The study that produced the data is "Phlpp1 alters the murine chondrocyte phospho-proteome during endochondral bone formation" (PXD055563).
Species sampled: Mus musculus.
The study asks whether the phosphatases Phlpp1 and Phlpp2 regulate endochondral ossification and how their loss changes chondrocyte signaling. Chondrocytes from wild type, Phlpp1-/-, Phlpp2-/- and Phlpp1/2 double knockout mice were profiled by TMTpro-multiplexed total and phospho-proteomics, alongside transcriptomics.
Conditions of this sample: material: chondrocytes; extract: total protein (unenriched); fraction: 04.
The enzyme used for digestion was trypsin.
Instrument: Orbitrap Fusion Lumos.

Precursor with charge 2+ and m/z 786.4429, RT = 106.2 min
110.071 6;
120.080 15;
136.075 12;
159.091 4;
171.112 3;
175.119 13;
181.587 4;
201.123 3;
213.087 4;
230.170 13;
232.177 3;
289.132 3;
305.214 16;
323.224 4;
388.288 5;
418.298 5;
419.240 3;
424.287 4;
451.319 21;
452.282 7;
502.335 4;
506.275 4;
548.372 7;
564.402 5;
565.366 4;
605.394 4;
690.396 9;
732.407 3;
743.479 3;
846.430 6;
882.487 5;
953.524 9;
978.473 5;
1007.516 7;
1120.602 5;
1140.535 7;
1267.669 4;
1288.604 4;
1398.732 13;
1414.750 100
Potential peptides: {"[TMTpro]-FLSTEAISIMR": "99%"}
Modified residues: a TMTpro tag on the N-terminus
Elemental formula: C64[13C]7H119N15[15N]2O20S
Calculated monoisotopic mass: 1570.8714 Da
Precursor error: -0.1 ppm
Intensity explained: 29%
Cleavages seen: 7 of 10
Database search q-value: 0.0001
Order not shown by the fragments: S3-E5, I9-M10
Peak assignments:
110.071 6 = n/a;
120.080 15 = imm. F;
136.075 12 = n/a;
159.091 4 = n/a;
171.112 3 = n/a;
175.119 13 = y1;
181.587 4 = n/a;
201.123 3 = n/a;
213.087 4 = n/a;
230.170 13 = n/a;
232.177 3 = n/a;
289.132 3 = y2-NH3;
305.214 16 = whole tag;
323.224 4 = n/a;
388.288 5 = n/a;
418.298 5 = n/a;
419.240 3 = y3;
424.287 4 = a1;
451.319 21 = n/a;
452.282 7 = b1;
502.335 4 = n/a;
506.275 4 = y4;
548.372 7 = n/a;
564.402 5 = n/a;
565.366 4 = b2;
605.394 4 = n/a;
690.396 9 = y6;
732.407 3 = n/a;
743.479 3 = n/a;
846.430 6 = n/a;
882.487 5 = b5;
953.524 9 = b6;
978.473 5 = n/a;
1007.516 7 = y9;
1120.602 5 = y10;
1140.535 7 = n/a;
1267.669 4 = n/a;
1288.604 4 = n/a;
1398.732 13 = n/a;
1414.750 100 = n/a